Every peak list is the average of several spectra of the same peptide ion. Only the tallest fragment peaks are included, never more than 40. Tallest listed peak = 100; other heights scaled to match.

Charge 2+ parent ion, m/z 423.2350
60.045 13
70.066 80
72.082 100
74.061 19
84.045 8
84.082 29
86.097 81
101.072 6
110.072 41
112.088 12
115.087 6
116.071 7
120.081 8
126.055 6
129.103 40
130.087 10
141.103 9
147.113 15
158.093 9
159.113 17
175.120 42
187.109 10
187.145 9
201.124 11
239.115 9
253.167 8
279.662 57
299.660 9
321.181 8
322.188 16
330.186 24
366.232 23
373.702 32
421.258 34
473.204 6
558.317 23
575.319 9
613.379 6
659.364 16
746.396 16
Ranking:
1) VSTHVFR | 99%
Modified residues: none; Monoisotopic mass: 844.4555 Da; Backbone bonds with an ion: 6 of 6; From protein: Protease 4 (sppA, P08395); Organism: Escherichia coli; Stretches of unproven order: none
Identified fragments: 60.05 -> imm(S) | 72.08 -> imm(V) | 74.06 -> imm(T) | 110.07 -> imm(H) | 112.09 -> imm(R-NH3) | 120.08 -> imm(F) | 158.09 -> y1-NH3 | 159.11 -> a2 | 175.12 -> y1 | 187.11 -> b2 | 239.12 -> int(TH) | 279.66 -> y4 2+ | 321.18 -> y5-H2O 2+ | 322.19 -> y2 | 330.19 -> y5 2+ | 373.70 -> y6 2+ | 421.26 -> y3 | 558.32 -> y4 | 659.36 -> y5 | 746.40 -> y6

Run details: The sample was taken from Escherichia coli. Precursors were fragmented using HCD.